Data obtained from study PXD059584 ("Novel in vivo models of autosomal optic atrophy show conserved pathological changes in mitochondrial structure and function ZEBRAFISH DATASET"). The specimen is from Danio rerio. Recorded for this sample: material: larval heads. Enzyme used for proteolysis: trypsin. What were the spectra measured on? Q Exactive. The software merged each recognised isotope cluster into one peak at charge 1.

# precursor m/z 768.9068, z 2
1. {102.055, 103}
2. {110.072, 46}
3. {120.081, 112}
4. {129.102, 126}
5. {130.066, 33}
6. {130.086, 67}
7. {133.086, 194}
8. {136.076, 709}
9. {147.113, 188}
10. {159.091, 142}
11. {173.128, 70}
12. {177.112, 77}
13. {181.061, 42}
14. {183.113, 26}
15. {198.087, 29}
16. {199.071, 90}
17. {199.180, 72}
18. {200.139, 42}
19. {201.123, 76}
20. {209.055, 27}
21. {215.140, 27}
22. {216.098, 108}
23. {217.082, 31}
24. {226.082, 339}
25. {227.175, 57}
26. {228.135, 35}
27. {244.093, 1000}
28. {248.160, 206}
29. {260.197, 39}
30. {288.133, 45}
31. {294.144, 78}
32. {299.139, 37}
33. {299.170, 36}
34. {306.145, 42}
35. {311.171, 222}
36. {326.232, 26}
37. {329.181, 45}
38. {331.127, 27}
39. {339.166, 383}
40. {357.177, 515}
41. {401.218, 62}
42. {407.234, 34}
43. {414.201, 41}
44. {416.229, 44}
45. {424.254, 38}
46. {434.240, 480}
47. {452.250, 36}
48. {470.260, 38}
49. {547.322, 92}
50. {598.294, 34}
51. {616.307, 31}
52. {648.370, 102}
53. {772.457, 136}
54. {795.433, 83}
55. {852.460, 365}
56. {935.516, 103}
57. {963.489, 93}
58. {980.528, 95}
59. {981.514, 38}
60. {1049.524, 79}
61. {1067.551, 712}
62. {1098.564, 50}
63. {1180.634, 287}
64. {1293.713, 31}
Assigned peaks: {"y1": 147.113, "y2": 248.160, "y3": 434.240, "y4": 547.322, "y5": 648.370, "y6": 795.433, "y7": 852.460, "y8": 980.528, "y9": 1067.551, "y10": 1180.634, "y11": 1293.713, "b2": 244.093, "b3": 357.177, "b4": 470.260, "y1-H2O": 129.102, "y1-NH3": 130.086, "y3-H2O": 416.229, "y8-NH3": 963.489, "b2-H2O": 226.082, "b3-H2O": 339.166, "b4-H2O": 452.250, "a1": 102.055, "a2": 216.098, "a3": 329.181, "internal LS-CO": 173.128, "internal LS-H2O": 183.113, "internal LL-CO": 199.180, "internal NL-CO": 200.139, "internal LS": 201.123, "internal TI": 215.140, "internal LL": 227.175, "internal NL": 228.135, "internal WT": 288.133, "internal GFT": 306.145, "internal TIW": 401.218, "imm. F": 120.081, "imm. W": 159.091}
Peptide call: ENLLSQGFTIWTK
Confidence: confident, 99%
Molecular formula: C71H109N17O21 | Calculated monoisotopic mass: 1535.7984 Da | Error: +0.4 ppm | Explained intensity: 73% | Bonds covered: 11 of 12 | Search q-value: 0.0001 | Observed mass: 1535.799 Da | Order not shown by the fragments: E1-N2